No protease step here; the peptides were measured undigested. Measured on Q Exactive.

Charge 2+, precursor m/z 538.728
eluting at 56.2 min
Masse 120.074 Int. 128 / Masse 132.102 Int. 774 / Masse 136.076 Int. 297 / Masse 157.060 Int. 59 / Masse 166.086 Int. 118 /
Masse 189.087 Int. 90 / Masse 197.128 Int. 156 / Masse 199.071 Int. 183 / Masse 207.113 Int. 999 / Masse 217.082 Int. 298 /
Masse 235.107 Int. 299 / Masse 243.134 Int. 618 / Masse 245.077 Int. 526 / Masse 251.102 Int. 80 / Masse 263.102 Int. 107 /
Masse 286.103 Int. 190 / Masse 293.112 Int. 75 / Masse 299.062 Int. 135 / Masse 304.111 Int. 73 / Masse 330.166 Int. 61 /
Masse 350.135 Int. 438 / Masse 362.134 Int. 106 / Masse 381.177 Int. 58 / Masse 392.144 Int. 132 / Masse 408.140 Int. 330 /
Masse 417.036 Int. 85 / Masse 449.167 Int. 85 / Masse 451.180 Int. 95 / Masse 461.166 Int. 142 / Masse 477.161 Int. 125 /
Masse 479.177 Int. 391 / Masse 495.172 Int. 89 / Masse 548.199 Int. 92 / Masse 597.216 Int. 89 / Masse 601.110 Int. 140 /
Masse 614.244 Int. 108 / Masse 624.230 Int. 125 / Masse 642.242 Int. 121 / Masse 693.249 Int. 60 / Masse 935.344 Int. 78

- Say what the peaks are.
  132.10 y1, 136.08 Y immonium, 189.09 SE-CO internal, 199.07 SE-H2O internal, 207.11 a2, 217.08 SE internal, 235.11 b2, 243.13 y2-H2O, 245.08 DE internal, 251.10 YS internal, 263.10 FD internal, 286.10 SSE-H2O internal, 293.11 EY internal, 304.11 SSE internal, 330.17 y3-H2O, 350.14 b3, 392.14 FDE internal, 408.14 DEY internal, 451.18 a4, 461.17 b4-H2O, 479.18 b4, 495.17 DEYS internal, 614.24 a5, 624.23 b5-H2O, 642.24 b5

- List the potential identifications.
  SFDEYSSEL
How sure: 99%
Other possibilities: none

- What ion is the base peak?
  The signal at m/z 207.113 is annotated a2: the first 2 residues (SF), charge 1+, minus CO.

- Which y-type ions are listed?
  y1.